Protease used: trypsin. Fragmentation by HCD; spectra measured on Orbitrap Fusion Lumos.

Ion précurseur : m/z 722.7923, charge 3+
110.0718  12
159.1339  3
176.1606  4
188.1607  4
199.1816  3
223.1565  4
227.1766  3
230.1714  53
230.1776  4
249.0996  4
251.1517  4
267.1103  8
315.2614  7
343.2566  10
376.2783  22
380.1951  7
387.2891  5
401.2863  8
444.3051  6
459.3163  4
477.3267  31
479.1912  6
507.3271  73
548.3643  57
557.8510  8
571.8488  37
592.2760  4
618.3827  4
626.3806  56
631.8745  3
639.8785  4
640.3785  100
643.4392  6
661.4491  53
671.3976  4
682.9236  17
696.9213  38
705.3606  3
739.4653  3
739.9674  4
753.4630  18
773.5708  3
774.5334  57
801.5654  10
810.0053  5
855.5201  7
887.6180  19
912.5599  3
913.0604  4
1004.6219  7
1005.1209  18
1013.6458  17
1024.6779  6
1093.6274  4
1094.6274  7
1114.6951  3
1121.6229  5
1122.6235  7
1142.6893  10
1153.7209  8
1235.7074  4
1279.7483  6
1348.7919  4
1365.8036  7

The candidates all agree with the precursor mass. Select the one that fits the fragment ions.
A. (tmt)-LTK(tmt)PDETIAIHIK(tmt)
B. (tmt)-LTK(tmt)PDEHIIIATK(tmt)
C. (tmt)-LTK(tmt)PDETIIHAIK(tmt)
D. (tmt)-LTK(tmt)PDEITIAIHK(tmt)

(tmt)-LTK(tmt)PDEHIIIATK(tmt), candidate B.

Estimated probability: 99%
Annotation: b7++ 640.3785; b5++ 507.3271; y3 548.3643; y5 774.5334; whole tag 230.1714; y4 661.4491; b8++ 696.9213; b6++ 571.8488; y2 477.3267; y1 376.2783; y6 887.6180; b9++ 753.4630; b5 1013.6458; immonium H 110.0718; b3 801.5654; b6 1142.6893; b1 343.2566; y8 1153.7209; b3++ 401.2863; internal-EH 267.1103; a1 315.2614; y10 1365.8036; internal-EHI 380.1951; b7 1279.7483; y4-H2O 643.4392; b2 444.3051; internal-PDEH 479.1912; y7 1024.6779; b10++ 810.0053; internal-HI-CO 223.1565; internal-PDEHI 592.2760; internal-TK(tmt)PD 671.3976; internal-EH-H2O 249.0996; y2-H2O 459.3163; y12++ 13C 913.0604; internal-HI 251.1517; a6 1114.6951; internal-PDEHII 705.3606; internal-II 227.1766; a3 773.5708; internal-II-CO 199.1816; y12++ 912.5599